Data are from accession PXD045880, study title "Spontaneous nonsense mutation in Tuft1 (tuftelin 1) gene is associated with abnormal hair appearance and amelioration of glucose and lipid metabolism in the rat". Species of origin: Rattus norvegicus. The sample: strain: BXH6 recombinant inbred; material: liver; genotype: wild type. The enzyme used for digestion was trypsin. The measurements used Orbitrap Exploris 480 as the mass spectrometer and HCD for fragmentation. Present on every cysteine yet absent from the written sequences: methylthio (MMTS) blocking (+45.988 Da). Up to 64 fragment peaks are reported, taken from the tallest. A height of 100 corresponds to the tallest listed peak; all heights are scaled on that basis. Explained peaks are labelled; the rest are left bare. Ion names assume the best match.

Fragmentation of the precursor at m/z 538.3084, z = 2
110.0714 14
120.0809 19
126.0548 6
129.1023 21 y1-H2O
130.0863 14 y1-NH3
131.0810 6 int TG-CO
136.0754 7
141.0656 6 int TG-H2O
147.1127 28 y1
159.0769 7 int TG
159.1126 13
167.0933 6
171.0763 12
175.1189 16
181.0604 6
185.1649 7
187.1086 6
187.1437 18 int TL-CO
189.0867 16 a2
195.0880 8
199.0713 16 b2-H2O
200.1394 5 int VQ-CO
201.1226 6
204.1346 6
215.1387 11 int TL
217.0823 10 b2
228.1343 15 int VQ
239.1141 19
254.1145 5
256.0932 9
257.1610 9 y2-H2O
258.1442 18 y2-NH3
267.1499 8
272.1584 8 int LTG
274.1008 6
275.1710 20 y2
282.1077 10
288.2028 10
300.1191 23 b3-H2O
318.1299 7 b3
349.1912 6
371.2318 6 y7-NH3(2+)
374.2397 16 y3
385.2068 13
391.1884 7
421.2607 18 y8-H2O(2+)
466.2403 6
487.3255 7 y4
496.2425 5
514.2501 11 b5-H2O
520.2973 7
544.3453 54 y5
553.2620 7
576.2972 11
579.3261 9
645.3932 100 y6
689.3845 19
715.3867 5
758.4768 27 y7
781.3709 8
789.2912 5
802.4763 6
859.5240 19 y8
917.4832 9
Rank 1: ESTLTGLVQK
Conf.: 99%
Precursor error: +9.4 ppm; Backbone bonds with an ion: 8 of 9; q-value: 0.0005; Organism: Rattus norvegicus; Measured neutral mass: 1074.602 Da; Order not shown by the fragments: E1-S2